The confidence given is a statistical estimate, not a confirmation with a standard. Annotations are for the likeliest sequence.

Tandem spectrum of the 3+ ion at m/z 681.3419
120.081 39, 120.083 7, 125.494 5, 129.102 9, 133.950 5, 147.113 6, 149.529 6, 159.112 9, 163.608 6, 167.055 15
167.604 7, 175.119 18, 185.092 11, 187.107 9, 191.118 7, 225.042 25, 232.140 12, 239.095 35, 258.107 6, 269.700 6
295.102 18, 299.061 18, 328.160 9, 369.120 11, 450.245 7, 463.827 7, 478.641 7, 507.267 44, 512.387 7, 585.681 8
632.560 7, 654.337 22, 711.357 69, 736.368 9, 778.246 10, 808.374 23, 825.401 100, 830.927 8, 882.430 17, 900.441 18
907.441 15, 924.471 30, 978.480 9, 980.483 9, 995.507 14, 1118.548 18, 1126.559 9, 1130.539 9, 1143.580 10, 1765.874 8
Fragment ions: 175.119 y(1) +R, 232.140 y(2) +G, 450.245 y(4) +FA, 507.267 y(5) +G, 654.337 y(6) +F, 711.357 y(7) +G, 825.401 y(8) +N, 924.471 y(9) +V, 995.507 y(10) +A, 900.441 b(8), 1118.548 b(10) +FA, 808.374 y(8)-NH3, 907.441 y(9)-NH3, 978.480 y(10)-NH3, 882.430 b(8)-H2O, 159.112 internal SV-CO, 187.107 internal SV, 328.160 internal NNV, 120.081 Imm-F
Possible sequences:
1. EKNNVESVFAVNGFGFAGR (0.99)
Modifications: none
Chemical formula: C91H136N26O28
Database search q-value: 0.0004
Protein match: Multidrug efflux pump subunit AcrB (acrB, P31224)
Protein positions: 602-620
Order taken from the database: E1-V8, F16-A17

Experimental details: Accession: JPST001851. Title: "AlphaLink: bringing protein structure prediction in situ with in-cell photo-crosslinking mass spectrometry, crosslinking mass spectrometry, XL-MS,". Sample organism: Escherichia coli. Conditions of this sample: run type: fraction series; strain: K12; material: cells; treatment: photo-leucine labelling and in-cell UV crosslinking; dose: 0.75 mM photo-leucine; time: 22 h growth; medium: M9 minimal medium with 0.2% glucose; extract: membrane fraction, crosslinked peptides enriched by SCX and SEC; fraction: SCX20_SEC10. The enzyme used for digestion was trypsin. The data come from Orbitrap Fusion Lumos.